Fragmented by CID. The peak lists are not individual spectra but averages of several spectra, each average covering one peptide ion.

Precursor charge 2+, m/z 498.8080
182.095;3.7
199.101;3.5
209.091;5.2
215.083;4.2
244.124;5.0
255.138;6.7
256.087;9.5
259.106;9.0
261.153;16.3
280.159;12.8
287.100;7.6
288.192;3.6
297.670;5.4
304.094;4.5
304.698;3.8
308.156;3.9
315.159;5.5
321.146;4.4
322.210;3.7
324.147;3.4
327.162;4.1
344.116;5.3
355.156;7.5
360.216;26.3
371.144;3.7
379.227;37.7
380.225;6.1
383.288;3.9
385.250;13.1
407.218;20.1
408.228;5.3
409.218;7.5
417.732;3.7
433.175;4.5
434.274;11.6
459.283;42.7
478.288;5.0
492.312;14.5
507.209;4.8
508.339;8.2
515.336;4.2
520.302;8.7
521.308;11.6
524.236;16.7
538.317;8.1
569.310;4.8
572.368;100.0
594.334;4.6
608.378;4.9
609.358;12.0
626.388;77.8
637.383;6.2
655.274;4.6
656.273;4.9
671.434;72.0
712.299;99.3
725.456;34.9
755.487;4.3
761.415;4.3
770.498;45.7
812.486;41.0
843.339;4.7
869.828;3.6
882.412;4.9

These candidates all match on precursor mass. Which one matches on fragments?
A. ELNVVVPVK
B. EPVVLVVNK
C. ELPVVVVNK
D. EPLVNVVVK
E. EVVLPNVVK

Which one? B, EPVVLVVNK. b and y ions with a match: 1 for A, 9 for B, 6 for C, 2 for D and 3 for E.

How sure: 99%
Interpreted peaks: 261.153 y2 +NK | 360.216 y3 +V | 459.283 y4 +V | 572.368 y5 +L | 671.434 y6 +V | 770.498 y7 +V | 434.274 y8^2 +P | 538.317 b5 | 637.383 b6 +V | 244.124 y2-NH3 | 209.091 b2-H2O | 308.156 b3-H2O | 407.218 b4-H2O | 520.302 b5-H2O | 199.101 a2 | 508.339 internal PVVLV | 408.228 b4-H2O isotope